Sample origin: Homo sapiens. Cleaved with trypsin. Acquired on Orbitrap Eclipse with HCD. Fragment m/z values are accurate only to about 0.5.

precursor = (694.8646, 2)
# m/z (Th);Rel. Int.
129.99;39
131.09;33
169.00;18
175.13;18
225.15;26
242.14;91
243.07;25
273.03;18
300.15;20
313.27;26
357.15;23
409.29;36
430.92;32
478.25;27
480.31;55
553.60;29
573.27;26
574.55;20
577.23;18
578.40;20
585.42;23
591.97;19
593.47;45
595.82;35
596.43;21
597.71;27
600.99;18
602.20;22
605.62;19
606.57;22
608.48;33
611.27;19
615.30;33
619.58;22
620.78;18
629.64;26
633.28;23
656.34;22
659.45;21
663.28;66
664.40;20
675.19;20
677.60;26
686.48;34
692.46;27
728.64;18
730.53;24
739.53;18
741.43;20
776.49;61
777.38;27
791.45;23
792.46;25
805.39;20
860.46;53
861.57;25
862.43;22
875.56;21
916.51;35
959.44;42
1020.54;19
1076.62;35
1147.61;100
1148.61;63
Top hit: LQAGGSVLGQAMEK
Conf.: 99%
PTMs: none; Molecular formula: C58H101N17O20S; Monoisotopic mass: 1387.7129 Da; Matched intensity: 32%; Backbone bonds with an ion: 6 of 13; Source protein: Lanosterol 14-alpha demethylase (CYP51A1, Q16850); Residues: 13-26; Observed mass: 1387.715 Da
Assigned peaks: y12 at 1147.61, b2 at 242.14, y6 at 663.28, y12 isotope at 1148.61, y7 at 776.49, b5-H2O at 409.29, y11 at 1076.62, y4 at 478.25, y7 isotope at 777.38, b3 at 313.27, b2-NH3 at 225.15, y8 at 875.56, y12++ at 574.55, y6 isotope at 664.40